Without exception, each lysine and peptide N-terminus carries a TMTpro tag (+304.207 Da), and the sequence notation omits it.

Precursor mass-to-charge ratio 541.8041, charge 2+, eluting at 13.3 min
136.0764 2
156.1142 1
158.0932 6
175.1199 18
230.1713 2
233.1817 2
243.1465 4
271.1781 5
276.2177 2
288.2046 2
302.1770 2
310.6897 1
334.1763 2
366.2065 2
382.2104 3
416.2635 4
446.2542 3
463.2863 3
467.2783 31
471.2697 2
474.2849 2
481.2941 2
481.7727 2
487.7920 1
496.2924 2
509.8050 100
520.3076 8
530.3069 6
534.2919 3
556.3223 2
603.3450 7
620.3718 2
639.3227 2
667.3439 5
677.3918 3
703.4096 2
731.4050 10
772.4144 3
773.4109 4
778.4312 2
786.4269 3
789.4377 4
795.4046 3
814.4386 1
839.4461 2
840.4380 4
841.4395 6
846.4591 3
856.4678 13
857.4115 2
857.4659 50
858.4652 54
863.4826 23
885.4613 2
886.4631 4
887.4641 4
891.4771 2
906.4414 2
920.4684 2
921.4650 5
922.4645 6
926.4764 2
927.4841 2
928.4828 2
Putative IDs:
* GTGM(+15.99)QIR, probable, 90%
Mods: oxidation on M4 | Calculated mass: 1081.5875 Da | Precursor error: +5.7 ppm | Order not shown by the fragments: G1-T2
Ion assignments: 158.0932 -> y1-17, 175.1199 -> y1, 271.1781 -> y2-17, 288.2046 -> y2, 416.2635 -> y3, 463.2863 -> b2, 509.8050 -> precursor-64^2, 520.3076 -> b3, 556.3223 -> y5-64, 603.3450 -> b4-64, 667.3439 -> b4, 731.4050 -> b5-64, 795.4046 -> b5

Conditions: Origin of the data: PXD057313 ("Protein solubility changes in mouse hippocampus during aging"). The sample derives from Mus musculus. Conditions of this sample: run type: fraction series; material: hippocampus; fraction: 27. Cleavage enzyme: trypsin. The mass spectrometer used was Orbitrap Exploris 480, with HCD as the fragmentation method.